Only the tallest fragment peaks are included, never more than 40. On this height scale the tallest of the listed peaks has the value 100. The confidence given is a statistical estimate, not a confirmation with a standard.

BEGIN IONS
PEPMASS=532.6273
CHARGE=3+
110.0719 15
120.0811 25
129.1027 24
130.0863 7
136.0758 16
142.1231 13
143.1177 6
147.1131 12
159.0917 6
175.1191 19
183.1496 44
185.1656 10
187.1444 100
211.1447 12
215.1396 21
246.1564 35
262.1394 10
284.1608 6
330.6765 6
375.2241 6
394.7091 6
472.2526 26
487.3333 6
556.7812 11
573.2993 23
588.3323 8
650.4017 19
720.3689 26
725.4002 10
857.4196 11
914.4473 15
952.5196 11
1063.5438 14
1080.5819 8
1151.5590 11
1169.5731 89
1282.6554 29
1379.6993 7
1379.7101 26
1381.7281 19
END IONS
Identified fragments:
| m/z | ion |
|---|---|
| 147.11 | y1 |
| 262.14 | y2 |
| 375.22 | y3 |
| 588.33 | y5 |
| 725.40 | y6 |
| 952.52 | y8 |
| 1080.58 | y9 |
| 1381.73 | y12 |
| 215.14 | b2 |
| 129.10 | y1-18 |
| 130.09 | y1-17 |
| 1063.54 | y9-17 |
| 284.16 | b3-18 |
| 187.14 | a2 |
| 110.07 | H immonium |
First choice: ITSTIQNIHNVLDK (confidence 0.99)
PTMs: none
Chemical formula: C69H118N20O23
Precursor error: -4.9 ppm
Explained intensity: 35%
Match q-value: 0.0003
Order not fixed by the main ion series: I1-T2, S3-I5, N7-I8, N10-V11

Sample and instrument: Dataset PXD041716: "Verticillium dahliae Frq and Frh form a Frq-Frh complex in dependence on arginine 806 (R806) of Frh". Biological source: Verticillium dahliae JR2. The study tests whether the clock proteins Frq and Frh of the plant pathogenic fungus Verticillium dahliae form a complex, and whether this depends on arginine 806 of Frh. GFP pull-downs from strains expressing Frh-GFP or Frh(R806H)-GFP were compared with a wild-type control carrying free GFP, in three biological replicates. Sample details: strain: JR2; material: mycelium; medium: simulated xylem medium; time: 2 days; extract: GFP pull-down eluate. Proteins were subjected to digestion with trypsin. The spectra were recorded on Q Exactive HF. Multiply charged fragments may be listed at their singly charged m/z, since the data were charge-deconvoluted.